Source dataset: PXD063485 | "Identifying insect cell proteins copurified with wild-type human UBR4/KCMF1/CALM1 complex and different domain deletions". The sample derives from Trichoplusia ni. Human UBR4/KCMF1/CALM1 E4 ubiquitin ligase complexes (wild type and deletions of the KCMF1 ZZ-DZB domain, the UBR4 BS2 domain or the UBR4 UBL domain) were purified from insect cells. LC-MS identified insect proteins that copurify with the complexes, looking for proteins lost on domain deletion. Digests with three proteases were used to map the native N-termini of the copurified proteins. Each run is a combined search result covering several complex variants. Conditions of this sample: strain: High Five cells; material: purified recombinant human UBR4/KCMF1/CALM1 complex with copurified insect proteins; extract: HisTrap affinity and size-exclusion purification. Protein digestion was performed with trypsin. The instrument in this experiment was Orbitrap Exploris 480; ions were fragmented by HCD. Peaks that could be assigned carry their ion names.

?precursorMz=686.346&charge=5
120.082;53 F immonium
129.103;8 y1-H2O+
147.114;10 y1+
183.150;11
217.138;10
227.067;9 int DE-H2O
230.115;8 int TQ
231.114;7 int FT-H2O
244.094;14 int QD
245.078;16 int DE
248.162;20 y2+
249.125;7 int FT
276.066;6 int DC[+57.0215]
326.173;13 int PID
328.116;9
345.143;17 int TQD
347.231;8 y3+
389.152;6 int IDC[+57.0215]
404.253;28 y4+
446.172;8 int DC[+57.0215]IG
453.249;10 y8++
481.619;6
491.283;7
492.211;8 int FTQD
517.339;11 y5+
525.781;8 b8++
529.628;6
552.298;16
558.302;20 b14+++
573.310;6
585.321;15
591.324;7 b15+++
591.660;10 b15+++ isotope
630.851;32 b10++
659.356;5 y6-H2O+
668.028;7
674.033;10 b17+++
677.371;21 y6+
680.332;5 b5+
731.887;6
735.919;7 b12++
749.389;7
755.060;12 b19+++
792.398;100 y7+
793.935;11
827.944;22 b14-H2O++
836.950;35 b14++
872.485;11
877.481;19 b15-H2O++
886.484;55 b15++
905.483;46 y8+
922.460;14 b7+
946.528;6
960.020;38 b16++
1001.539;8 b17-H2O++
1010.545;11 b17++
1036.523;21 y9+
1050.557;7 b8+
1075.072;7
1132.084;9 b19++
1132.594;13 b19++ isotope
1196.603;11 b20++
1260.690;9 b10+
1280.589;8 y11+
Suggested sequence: WAREHLEKPIPIDSVFTQDEMIDC[+57.0215]IGVTK
Estimated confidence: very strong, 99%
Not ruled out: none in contention
Mods: carbamidomethylation on C24 | Calculated mass: 3426.6952 Da | Share of listed intensity explained: 86% | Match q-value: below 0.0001 | Protein match: 60S ribosomal protein L3 (LOC113506956, A0A7E5WYP5) | Location: 196-224 | Species: Trichoplusia ni | Order not fixed by the main ion series: W1-H5, L6-E7, P9-I10, P11-I12, D13-S14